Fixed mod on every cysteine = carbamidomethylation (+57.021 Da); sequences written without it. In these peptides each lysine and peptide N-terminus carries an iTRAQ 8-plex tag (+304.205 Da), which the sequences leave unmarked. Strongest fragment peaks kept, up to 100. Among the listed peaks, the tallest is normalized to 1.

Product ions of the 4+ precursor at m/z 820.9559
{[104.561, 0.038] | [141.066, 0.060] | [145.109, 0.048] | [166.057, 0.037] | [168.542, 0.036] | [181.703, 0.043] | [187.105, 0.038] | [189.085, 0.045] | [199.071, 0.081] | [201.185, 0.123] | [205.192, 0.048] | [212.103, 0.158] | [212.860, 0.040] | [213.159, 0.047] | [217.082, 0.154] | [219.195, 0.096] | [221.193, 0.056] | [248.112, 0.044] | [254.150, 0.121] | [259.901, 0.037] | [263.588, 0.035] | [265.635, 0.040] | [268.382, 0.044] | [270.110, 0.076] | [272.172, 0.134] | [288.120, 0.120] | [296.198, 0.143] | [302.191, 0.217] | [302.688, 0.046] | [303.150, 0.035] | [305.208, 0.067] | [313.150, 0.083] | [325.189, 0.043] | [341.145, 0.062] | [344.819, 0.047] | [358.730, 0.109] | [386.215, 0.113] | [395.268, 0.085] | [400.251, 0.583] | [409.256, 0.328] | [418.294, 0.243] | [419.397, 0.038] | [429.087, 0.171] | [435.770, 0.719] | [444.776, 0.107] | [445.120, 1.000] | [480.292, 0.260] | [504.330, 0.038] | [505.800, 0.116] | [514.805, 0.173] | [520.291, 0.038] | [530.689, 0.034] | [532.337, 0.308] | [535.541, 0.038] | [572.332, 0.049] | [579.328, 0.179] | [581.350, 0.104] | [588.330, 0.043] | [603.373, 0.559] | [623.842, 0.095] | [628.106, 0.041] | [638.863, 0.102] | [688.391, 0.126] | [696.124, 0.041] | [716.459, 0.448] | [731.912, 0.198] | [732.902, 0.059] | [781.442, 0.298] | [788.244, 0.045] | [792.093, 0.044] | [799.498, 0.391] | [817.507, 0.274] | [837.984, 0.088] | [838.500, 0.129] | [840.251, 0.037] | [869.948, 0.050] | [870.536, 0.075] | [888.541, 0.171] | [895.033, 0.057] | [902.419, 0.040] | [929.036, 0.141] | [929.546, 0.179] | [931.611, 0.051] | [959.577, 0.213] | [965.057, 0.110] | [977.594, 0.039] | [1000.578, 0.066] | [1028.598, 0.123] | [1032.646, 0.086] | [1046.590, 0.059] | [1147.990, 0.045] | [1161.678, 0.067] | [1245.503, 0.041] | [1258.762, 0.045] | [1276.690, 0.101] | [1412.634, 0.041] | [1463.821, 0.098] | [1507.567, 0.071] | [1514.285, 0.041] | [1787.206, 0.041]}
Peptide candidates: not identified

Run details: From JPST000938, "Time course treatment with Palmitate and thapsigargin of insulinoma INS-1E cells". This sample is of Rattus rattus origin. The digesting enzyme was trypsin. Run on LTQ Orbitrap Velos, fragmented with HCD.